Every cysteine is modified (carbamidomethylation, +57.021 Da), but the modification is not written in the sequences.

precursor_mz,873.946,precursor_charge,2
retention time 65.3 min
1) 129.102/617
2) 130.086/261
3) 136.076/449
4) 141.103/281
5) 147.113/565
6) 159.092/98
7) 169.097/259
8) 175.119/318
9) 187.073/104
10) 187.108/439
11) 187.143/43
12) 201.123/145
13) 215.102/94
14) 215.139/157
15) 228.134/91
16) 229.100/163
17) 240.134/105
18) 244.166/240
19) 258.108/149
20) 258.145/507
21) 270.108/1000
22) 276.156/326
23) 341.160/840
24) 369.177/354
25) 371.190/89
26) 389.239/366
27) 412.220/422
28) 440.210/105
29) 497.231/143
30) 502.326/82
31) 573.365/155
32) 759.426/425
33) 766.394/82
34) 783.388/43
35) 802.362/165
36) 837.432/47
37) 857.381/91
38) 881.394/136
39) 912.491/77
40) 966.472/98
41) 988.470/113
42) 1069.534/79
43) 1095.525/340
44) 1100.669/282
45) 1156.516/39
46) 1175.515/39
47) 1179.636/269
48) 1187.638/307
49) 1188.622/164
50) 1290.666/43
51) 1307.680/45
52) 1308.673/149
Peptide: APGDVQGSYIGEAIIEK
Reliability: 0.99
Lower-ranked matches: n/a
Calculated monoisotopic mass: 1745.8836 Da
Measured neutral mass: 1745.877 Da
Fragment ions:
mz,ion
129.10,y1-H2O
130.09,y1-NH3
136.08,imm. Y
141.10,a2
147.11,y1
169.10,b2
258.11,int GEA
258.15,y2-H2O
270.11,int PGD
276.16,y2
369.18,int PGDV
371.19,int IGEA
389.24,y3
412.22,a5
440.21,b5
502.33,y4
573.37,y5
759.43,y7
857.38,b9-H2O
988.47,b10
1156.52,b12-H2O
1179.64,y11
1290.67,y12-NH3
1307.68,y12

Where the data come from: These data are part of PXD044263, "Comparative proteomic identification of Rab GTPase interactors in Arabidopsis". This one is from Arabidopsis thaliana. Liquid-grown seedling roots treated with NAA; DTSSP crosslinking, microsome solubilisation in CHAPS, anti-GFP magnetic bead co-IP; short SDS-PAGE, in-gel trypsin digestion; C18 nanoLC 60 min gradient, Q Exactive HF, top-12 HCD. The sample: strain: Col-0; material: roots; treatment: naphthyl acetic acid; dose: 5 µM; time: 3 days after treatment (17 days growth); medium: 0.3x Murashige and Skoog, 1% sucrose, liquid; extract: anti-GFP co-immunoprecipitation of crosslinked microsomes. Cleavage enzyme: trypsin.